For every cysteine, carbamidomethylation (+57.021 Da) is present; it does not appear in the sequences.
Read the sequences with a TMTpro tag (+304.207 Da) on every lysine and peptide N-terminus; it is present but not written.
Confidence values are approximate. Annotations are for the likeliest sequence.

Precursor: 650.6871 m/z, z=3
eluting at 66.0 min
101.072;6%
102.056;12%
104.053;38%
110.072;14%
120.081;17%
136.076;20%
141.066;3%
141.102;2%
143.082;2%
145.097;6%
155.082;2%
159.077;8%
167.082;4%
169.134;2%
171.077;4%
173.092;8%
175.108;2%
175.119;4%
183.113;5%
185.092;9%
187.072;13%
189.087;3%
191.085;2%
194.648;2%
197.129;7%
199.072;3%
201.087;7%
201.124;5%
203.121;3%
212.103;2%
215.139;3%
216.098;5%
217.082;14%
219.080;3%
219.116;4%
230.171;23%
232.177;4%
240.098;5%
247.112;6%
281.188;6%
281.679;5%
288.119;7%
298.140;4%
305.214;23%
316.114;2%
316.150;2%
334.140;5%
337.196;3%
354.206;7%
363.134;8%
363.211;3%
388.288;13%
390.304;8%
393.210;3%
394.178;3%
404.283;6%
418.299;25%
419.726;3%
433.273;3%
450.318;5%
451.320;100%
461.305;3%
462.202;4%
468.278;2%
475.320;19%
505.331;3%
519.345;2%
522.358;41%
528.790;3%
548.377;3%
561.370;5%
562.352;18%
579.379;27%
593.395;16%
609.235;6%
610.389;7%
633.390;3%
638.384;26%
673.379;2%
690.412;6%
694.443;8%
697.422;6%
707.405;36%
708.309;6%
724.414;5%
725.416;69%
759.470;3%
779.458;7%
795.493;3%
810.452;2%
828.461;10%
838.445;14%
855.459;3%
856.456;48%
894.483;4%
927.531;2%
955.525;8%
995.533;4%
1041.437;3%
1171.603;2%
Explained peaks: 451.320 [y1 +K], 579.379 [y2 +Q], 779.458 [y4 +AE], 894.483 [y5 +D], 995.533 [y6 +T], 418.299 [b1 +I], 475.320 [b2 +G], 638.384 [b3 +Y], 725.416 [b4 +S], 856.456 [b5 +M], 955.525 [b6 +V], 1171.603 [b8 +TD], 561.370 [y2-H2O], 562.352 [y2-NH3], 281.679 [y2-NH3^2], 690.412 [y3-H2O], 707.405 [b4-H2O], 838.445 [b5-H2O], 390.304 [a1], 610.389 [a3], 697.422 [a4], 828.461 [a5], 927.531 [a6], 159.077 [internal DA-CO], 173.092 [internal AE-CO], 183.113 [internal VT-H2O], 187.072 [internal DA], 189.087 [internal TD-CO], 191.085 [internal SM-CO], 199.072 [internal TD-H2O], 201.087 [internal AE], 201.124 [internal VT], 217.082 [internal TD], 219.080 [internal SM], 288.119 [internal TDA], 298.140 [internal VTD-H2O], 316.114 [internal DAE], 316.150 [internal VTD], 101.072 [Imm-Q], 102.056 [Imm-E], 104.053 [Imm-M], 136.076 [Imm-Y], 305.214 [whole tag]
Peptide candidates: {"IGYSMVTDAEQK": "near certain, 99%"}
Chemical formula: C73[13C]14H142N16[15N]4O27S | Calculated mass: 1949.0425 Da | Precursor mass error: -1.6 ppm | Matched intensity: 66% | Cleavages seen: 10 of 11 | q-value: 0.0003 | Stretches of unproven order: A9-E10

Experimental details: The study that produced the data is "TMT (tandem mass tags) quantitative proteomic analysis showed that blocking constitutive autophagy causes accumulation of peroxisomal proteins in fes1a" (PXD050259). The sample is from Arabidopsis thaliana. Conditions of this sample: material: seedlings; medium: MS solid medium. The digestion used trypsin. MS2 spectra: HCD, acquired on Q Exactive HF.